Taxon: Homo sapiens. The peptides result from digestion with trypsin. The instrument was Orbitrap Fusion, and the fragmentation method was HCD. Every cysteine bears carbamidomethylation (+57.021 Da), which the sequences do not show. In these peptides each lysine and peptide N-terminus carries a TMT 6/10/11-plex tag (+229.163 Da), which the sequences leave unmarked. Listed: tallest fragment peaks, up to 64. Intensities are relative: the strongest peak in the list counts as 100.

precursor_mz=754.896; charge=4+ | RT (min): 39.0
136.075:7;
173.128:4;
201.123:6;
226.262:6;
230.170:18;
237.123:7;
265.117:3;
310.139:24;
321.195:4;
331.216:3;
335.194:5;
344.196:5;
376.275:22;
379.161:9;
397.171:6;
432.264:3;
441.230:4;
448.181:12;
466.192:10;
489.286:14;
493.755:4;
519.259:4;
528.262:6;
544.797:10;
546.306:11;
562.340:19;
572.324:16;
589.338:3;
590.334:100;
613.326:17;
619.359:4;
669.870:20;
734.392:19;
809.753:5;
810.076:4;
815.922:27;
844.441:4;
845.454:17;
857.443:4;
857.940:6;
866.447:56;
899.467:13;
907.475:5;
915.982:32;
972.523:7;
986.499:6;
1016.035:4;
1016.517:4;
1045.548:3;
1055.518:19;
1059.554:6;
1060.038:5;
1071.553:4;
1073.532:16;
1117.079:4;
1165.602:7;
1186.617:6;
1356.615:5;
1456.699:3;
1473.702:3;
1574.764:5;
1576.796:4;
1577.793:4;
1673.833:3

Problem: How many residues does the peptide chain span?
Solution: It has 23 residues.

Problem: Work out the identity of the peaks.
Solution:
- b4, 590.33
- y12^2+, 866.45
- y13^2+, 915.98
- y11^2+, 815.92
- internal-PPD, 310.14
- y1, 376.28
- y9^2+, 669.87
- a4, 562.34
- y10^2+, 734.39
- b9-H2O, 1055.52
- tag ion, 230.17
- y8^2+, 613.33
- y5, 845.45
- b9, 1073.53
- b4-H2O, 572.32
- b3, 489.29
- b7, 899.47
- y7^2+, 544.80
- y14^2+, 972.52
- imm. Y, 136.08
- internal-TY-CO, 237.12
- y18^2+, 1165.60
- b10, 1186.62
- internal-PPDS, 397.17
- internal-SL, 201.12
- b8, 986.50
- y12-NH3^2+, 857.94
- y16^2+, 1059.55
- y13-NH3^2+, 907.48
- y19^3+, 809.75
- y3, 619.36
- y12-H2O^2+, 857.44
- y7-NH3, 1071.55
- y15^2+, 1016.04
- y17^2+, 1117.08
- internal-SL-CO, 173.13
- internal-TY, 265.12
- b1, 331.22
- b2, 432.26

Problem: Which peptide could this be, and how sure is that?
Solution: TTGTPPDSSLVTYELHSRPEQDK
ID confidence: 99%

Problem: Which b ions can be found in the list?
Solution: b1, b2, b3, b4, b7, b8, b9 and b10.

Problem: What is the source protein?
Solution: Dynactin subunit 2 (DCTN2, Q13561), residues 195 to 217.

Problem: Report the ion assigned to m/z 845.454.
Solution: The signal at m/z 845.454 is annotated y5: the last 5 residues (PEQDK), charge 1+.